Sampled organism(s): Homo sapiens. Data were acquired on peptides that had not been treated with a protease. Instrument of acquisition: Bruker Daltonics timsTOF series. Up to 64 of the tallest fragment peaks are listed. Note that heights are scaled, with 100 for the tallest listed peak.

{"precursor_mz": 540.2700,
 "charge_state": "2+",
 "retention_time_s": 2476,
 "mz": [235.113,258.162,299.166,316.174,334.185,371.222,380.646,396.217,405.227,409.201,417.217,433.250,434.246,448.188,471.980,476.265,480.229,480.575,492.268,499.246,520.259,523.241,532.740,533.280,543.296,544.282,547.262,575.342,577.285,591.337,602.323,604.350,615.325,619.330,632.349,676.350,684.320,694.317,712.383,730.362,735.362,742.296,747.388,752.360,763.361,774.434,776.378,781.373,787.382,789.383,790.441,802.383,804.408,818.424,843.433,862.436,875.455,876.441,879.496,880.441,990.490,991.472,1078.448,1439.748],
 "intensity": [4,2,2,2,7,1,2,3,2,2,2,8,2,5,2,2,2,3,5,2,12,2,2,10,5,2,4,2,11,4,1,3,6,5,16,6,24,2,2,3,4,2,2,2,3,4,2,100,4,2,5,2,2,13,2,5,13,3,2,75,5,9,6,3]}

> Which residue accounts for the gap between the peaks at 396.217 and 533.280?
Delta = 137.063; match: histidine (H) (residue mass 137.059).

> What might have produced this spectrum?
1. AQVPHVWGW, very strong, 99%

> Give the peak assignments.
ion	m/z
y6	781.373
y7	880.441
y5	684.320
b6	632.349
b8	875.455
b7	818.424
PHVW internal	520.259
PHVWG internal	577.285
b5	533.280
y8-NH3	991.472
VPHV internal	433.250
VPH internal	334.185
b6-NH3	615.325
a7	790.441
y3	448.188
PH internal	235.113
y4	547.262
b4	396.217
a6	604.350
b3	299.166
VPHV internal isotope	434.246
HVWG internal	480.229

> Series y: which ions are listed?
y3, y4, y5, y6 and y7.

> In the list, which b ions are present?
b3, b4, b5, b6, b7 and b8.

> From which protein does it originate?
Mitotic interactor and substrate of PLK1 (MISP, Q8IVT2), residues 520 to 528.